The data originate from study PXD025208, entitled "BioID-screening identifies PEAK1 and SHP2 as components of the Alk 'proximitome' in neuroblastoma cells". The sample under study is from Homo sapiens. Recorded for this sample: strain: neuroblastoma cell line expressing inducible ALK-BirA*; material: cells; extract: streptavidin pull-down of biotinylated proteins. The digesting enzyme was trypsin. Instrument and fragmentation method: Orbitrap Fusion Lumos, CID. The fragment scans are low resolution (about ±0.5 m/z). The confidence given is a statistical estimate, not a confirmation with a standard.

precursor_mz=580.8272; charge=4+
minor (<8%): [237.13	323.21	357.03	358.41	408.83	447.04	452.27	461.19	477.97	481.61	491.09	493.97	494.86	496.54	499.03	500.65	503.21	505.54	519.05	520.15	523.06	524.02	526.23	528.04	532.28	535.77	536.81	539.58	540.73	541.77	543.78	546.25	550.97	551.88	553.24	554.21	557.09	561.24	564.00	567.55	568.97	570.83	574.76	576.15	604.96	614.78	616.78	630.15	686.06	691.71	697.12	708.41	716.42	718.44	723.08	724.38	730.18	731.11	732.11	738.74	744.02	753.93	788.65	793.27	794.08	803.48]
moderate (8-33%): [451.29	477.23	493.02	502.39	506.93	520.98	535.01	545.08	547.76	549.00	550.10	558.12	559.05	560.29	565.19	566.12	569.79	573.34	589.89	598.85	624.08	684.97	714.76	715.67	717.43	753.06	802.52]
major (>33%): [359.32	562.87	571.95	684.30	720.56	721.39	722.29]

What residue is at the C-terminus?
Residue: lysine (K).

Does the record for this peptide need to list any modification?
Affirmative: a TMTpro tag on the N-terminus, a TMTpro tag on K2 and a TMTpro tag on K12.

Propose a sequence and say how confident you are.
{"[+304.2071]-SK[+304.2071]GQENDHVHEK[+304.2071]": "probable"}

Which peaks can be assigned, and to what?
359.32 y3++; 684.30 b7++; 720.56 y9++; 802.52 b9++; 753.06 b8++; 717.43 y3; 451.29 y1; 535.01 y6++; 569.79 b5++; 718.44 y3 isotope; 452.27 y1 isotope

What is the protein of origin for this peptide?
Peptidyl-prolyl cis-trans isomerase G (PPIG, Q13427), residues 725 to 736.

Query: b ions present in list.
b5, b7, b8 and b9.

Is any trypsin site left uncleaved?
Missed cleavage count: 1; located after K2.